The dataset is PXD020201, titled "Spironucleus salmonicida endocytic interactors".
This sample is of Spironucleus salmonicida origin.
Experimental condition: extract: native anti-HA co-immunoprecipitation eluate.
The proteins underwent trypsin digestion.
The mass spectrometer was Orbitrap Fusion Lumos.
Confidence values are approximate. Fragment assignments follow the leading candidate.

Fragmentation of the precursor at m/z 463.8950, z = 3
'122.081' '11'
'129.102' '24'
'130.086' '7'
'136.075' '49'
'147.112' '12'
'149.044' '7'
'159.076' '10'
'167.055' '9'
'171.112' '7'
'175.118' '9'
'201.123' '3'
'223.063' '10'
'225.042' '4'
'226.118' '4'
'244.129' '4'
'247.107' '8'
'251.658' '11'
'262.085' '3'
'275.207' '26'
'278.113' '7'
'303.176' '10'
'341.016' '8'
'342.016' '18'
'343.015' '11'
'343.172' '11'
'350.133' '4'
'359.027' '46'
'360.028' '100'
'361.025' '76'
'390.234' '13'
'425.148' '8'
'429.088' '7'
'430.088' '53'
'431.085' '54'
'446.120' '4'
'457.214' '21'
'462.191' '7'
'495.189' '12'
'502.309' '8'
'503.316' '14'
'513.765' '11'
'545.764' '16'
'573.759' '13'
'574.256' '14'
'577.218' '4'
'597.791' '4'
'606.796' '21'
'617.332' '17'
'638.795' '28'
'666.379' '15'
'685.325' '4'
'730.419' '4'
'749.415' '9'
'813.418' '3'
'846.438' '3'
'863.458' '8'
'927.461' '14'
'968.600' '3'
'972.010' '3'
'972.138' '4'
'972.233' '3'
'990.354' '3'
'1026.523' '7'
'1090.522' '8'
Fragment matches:
y1: 147.112
y2: 275.207
y3: 390.234
y4: 503.316
y5: 666.379
y6: 813.418
y7: 927.461
y8: 1090.522
y8^2: 545.764
y10^2: 638.795
b2: 171.112
y1-18: 129.102
y1-17: 130.086
y6-64: 749.415
y7-64: 863.458
y8-64: 1026.523
y8-64^2: 513.765
y10-64^2: 606.796
int(GEY): 350.133
int(YNM[Oxidation]): 425.148
Y immonium: 136.075
Top hit: LGEYNM[Oxidation]YIDKK (99%)
Mods: oxidation on M6; Chemical formula: C62H96N14O20S; Calculated mass: 1388.6646 Da; Precursor mass error: -1.0 ppm; Share of listed intensity explained: 33%; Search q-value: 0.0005; Measured neutral mass: 1388.663 Da